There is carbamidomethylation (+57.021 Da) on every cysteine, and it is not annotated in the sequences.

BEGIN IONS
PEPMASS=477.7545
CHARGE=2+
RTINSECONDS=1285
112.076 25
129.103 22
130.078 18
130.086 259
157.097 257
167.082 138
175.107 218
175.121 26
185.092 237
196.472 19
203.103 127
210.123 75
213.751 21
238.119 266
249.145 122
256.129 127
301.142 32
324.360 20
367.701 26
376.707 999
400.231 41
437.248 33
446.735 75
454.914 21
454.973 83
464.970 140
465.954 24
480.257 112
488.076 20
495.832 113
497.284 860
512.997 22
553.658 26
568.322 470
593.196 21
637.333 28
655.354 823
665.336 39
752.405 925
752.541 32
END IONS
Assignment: TTPSAPPQR
Estimated probability: 99%
Mods: none; Elemental formula: C40H67N13O14; Calculated mass: 953.4930 Da; Intensity explained: 77%; Cleavages seen: 6 of 8; Stretches of unproven order: P7-Q8
Marked peaks:
175.107 a2
175.121 y1
185.092 b2-H2O
203.103 b2
238.119 internal PSA-H2O
249.145 y4 2+
256.129 internal PSA
367.701 y7-H2O 2+
376.707 y7 2+
400.231 y3
480.257 y4-NH3
497.284 y4
568.322 y5
655.354 y6
752.405 y7

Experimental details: The sample was obtained from Homo sapiens. Fragmentation by HCD.